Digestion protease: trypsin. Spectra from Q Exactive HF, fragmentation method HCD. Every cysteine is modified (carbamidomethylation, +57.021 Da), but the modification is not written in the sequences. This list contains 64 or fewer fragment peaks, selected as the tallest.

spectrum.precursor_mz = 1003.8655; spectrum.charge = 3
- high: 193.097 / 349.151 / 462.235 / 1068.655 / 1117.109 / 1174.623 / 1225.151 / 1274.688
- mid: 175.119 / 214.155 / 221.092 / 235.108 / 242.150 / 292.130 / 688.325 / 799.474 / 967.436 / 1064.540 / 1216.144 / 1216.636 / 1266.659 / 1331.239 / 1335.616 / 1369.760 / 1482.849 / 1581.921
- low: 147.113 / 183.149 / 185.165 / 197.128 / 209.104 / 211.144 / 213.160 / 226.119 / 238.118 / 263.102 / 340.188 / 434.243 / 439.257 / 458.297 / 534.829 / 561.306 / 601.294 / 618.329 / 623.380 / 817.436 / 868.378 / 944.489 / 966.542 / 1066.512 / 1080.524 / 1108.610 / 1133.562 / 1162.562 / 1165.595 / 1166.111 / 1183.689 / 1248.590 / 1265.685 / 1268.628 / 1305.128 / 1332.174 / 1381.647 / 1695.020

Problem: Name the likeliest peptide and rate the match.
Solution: GYQIVTN[+0.9840]GTENHLVLWDLRPLGLTGNK - very strong

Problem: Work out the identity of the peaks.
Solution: 349.151 (b3); 1225.151 (y22++); 1174.623 (y21++); 462.235 (b4); 1274.688 (y23++); 1117.109 (y20++); 1068.655 (y10); 193.097 (a2); 221.092 (b2); 1216.636 (y22-NH3++); 1482.849 (y13); 1369.760 (y12); 1581.921 (y14); 242.150 (internal QI); 214.155 (internal QI-CO); 1331.239 (y24++); 799.474 (y8); 1216.144 (y22-H2O++); 292.130 (internal YQ); 1183.689 (y11); 534.829 (y10++); 185.165 (internal IV-CO); 1166.111 (y21-NH3++); 183.149 (internal PL-CO); 213.160 (internal IV); 561.306 (b5); 211.144 (internal PL); 434.243 (a4); 147.113 (y1); 1265.685 (y23-H2O++); 1108.610 (y20-NH3++); 1695.020 (y15)

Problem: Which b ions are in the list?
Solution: b2, b3, b4 and b5.

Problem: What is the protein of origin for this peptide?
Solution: Serine hydroxymethyltransferase 4 (SHM4, O23254), residues 333 to 359; number of other genes with the same peptide: 2.